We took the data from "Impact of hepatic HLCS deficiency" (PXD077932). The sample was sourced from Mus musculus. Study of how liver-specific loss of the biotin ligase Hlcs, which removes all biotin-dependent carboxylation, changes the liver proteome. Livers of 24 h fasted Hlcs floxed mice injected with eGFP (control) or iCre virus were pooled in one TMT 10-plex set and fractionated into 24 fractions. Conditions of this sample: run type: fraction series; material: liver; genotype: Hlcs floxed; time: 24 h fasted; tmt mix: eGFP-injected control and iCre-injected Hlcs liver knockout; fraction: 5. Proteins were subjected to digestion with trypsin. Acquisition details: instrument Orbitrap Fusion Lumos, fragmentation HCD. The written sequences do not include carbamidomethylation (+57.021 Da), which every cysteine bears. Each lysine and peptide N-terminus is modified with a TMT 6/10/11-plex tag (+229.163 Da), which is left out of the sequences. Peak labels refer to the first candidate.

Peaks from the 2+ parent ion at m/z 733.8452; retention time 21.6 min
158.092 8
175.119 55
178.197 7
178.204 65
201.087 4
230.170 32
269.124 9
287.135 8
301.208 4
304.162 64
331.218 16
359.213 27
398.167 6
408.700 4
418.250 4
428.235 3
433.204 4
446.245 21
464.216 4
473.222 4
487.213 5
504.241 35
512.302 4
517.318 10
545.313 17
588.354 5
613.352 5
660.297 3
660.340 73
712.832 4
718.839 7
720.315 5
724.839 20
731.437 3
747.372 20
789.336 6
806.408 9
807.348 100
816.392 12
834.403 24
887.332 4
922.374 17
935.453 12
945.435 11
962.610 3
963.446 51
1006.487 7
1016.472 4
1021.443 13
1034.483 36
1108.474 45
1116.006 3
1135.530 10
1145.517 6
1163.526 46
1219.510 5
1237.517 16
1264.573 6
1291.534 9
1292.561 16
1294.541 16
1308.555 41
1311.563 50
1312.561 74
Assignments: {"175.119": "y1", "304.162": "y2", "433.204": "y3", "504.241": "y4", "720.315": "y6", "807.348": "y7", "922.374": "y8", "1021.443": "y9", "1108.474": "y10", "359.213": "b1", "446.245": "b2", "545.313": "b3", "660.340": "b4", "747.372": "b5", "834.403": "b6", "963.446": "b7", "1034.483": "b8", "1163.526": "b9", "1292.561": "b10", "158.092": "y1-NH3", "287.135": "y2-NH3", "487.213": "y4-NH3", "789.336": "y7-H2O", "428.235": "b2-H2O", "816.392": "b6-H2O", "945.435": "b7-H2O", "1016.472": "b8-H2O", "1145.517": "b9-H2O", "331.218": "a1", "418.250": "a2", "517.318": "a3", "806.408": "a6", "935.453": "a7", "1006.487": "a8", "1135.530": "a9", "1264.573": "a10", "724.839": "precursor-H2O²⁺", "201.087": "EA internal", "230.170": "cleaved tag"}
Leading candidate: ESVDSSEAEER (99%)
Modifications: only the fixed ones | Theoretical neutral mass: 1465.6735 Da | Explained intensity: 71% | Backbone bonds with an ion: 10 of 10 | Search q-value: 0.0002 | Measured neutral mass: 1465.676 Da | Order not fixed by the main ion series: none